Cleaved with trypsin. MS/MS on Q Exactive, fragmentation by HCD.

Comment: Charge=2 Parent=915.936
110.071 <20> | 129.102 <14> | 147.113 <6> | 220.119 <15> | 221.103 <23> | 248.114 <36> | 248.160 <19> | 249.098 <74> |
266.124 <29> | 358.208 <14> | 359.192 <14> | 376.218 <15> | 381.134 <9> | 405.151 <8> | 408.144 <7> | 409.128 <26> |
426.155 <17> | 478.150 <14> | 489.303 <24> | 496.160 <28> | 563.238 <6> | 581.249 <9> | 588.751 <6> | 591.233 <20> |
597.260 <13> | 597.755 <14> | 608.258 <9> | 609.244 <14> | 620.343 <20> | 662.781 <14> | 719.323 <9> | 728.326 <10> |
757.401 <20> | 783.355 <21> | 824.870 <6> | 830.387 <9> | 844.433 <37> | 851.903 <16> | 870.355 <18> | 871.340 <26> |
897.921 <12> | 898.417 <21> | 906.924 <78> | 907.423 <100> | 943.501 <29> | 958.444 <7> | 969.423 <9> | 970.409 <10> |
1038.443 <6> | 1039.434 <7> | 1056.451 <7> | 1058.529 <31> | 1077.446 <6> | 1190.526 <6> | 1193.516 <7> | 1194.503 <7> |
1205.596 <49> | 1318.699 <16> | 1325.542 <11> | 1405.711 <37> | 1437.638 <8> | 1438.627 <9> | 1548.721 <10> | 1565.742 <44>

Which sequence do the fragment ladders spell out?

The 2+ precursor at m/z 915.936 corresponds to a neutral mass of 1829.857 Da.

Stepping through the y ions from the C-terminus, beginning from water plus a proton (19.018):
y1 147.113: +128.095 = K
y2 248.160: +101.047 = T
y3 376.218: +128.058 = Q
y4 489.303: +113.085 = L/I
y5 620.343: +131.040 = M
y6 757.401: +137.058 = H
y7 844.433: +87.032 = S
y8 943.501: +99.068 = V
y9 1058.529: +115.028 = D
y10 1205.596: +147.067 = F
y12 1405.711: +200.115 = a gap that may be L/I + S, or T + V (this step gives no order)
y13 1565.742: +160.031 = C(+57.02)
Mass difference, last y ion to MH+: 265.12 = a gap that may be H + Q (this step gives no order)

The b series goes from the N-terminus, and its starting value is a proton (1.007):
b2 266.124: +265.117 = a gap that may be H + Q (this step gives no order)
b3 426.155: +160.031 = C(+57.02)

Together the steps give {265.117}C[Carbamidomethyl]{200.115}FDVSHMLQTK, with each open stretch written as its mass. L stands for leucine or isoleucine, which have the same mass.

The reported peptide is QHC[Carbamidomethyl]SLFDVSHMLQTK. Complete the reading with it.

- QH: calculated 265.117, observed 265.117
- SL: calculated 200.116, observed 200.115
Peptide mass: 1829.855 Da (calculated).

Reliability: confident
Explained peaks: imm(H) 110.071, y1-H2O 129.102, y1 147.113, b2-H2O 248.114, y2 248.160, b2-NH3 249.098, b2 266.124, y3-H2O 358.208, y3-NH3 359.192, y3 376.218, b3-H2O 408.144, b3-NH3 409.128, b3 426.155, y4 489.303, b4-NH3 496.160, b10-H2O++ 597.260, b10-NH3++ 597.755, b5-H2O 608.258, b5-NH3 609.244, y5 620.343, b11-H2O++ 662.781, b12-H2O++ 719.323, b12++ 728.326, y6 757.401, b13-H2O++ 783.355, y7 844.433, y14++ 851.903, b7-H2O 870.355, b7-NH3 871.340, prec-H2O++ 906.924, prec-NH3++ 907.423, y8 943.501, b8-H2O 969.423, b8-NH3 970.409, b9-H2O 1056.451, y9 1058.529, b10-H2O 1193.516, b10-NH3 1194.503, y10 1205.596, b11-NH3 1325.542, y12 1405.711, b12-H2O 1437.638, b12-NH3 1438.627, y13-NH3 1548.721, y13 1565.742